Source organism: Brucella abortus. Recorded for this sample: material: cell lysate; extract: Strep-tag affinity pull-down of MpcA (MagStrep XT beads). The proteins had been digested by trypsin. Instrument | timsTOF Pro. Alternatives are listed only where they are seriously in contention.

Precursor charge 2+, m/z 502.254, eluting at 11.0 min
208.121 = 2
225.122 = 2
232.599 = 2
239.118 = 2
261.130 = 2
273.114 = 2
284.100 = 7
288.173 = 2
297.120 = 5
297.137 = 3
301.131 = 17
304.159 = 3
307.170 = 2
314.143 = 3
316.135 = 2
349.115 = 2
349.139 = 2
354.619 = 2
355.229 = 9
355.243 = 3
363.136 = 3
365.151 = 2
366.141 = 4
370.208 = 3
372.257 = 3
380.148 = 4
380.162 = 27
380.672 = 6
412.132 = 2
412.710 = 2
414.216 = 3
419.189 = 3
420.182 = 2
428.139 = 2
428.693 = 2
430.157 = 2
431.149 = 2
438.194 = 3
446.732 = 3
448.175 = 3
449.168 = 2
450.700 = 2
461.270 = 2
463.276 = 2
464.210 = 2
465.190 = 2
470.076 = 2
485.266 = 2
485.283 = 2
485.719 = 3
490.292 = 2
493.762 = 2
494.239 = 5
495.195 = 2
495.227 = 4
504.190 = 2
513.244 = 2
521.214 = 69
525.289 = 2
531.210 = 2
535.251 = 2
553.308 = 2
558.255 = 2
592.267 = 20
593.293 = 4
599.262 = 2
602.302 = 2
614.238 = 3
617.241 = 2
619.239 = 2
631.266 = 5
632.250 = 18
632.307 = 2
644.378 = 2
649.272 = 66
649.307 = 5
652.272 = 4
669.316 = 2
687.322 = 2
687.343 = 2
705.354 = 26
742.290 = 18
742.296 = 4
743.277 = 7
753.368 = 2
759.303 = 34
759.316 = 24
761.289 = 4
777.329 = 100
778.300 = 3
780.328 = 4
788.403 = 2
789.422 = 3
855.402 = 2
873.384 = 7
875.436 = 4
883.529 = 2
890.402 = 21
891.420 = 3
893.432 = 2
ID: LLQQGC[Carbamidomethyl]ER
Est. probability: 99%
Lower-ranked matches: -
Formula: C40H70N14O14S | Matched intensity: 52% | Bond coverage: 5 of 7 | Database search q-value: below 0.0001 | Stretches of unproven order: G5-C6, E7-R8
Annotated peaks: {"304.159": "y2", "314.143": "internal QQG", "316.135": "y5-H2O 2+", "355.229": "b3", "370.208": "internal LQQ", "380.162": "y6-H2O 2+", "504.190": "y4-NH3", "521.214": "y4", "631.266": "y5-H2O", "632.250": "y5-NH3", "649.272": "y5", "759.316": "y6-H2O", "777.329": "y6", "873.384": "y7-NH3", "890.402": "y7"}